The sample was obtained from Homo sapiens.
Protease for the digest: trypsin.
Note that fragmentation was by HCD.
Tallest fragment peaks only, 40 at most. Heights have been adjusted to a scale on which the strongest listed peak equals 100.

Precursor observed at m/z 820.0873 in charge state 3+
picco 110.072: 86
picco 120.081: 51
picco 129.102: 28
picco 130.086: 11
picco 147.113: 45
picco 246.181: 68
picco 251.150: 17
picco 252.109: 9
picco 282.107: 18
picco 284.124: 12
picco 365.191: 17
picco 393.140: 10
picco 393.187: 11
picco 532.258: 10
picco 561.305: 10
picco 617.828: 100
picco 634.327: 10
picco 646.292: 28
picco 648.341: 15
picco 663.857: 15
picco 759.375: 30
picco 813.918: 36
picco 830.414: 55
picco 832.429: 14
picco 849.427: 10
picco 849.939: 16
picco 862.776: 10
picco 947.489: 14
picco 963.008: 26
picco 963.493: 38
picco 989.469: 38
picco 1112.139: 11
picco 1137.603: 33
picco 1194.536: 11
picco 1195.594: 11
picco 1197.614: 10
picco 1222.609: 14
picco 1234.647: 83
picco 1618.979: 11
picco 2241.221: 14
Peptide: PADLHNLAPGTHPPFLTFNGDVK, 90%
Modifications: none
Chemical formula: C113H168N30O32
Monoisotopic mass: 2457.2441 Da
Precursor mass error: -1.6 ppm
Share of listed intensity explained: 62%
Bond coverage: 8 of 22
Stretches of unproven order: P1-D3, L4-H5, N6-L7, P9-H12, P14-D21
Labelled peaks: immonium H 110.072, immonium F 120.081, y1-H2O 129.102, y1-NH3 130.086, y1 147.113, y2 246.181, internal LH 251.150, internal HN 252.109, b3 284.124, internal LHN 365.191, internal PGTH 393.187, y11++ 617.828, y15++ 813.918, b8 832.429, y16++ 849.427, y18++ 963.008, y10 1137.603, y11 1234.647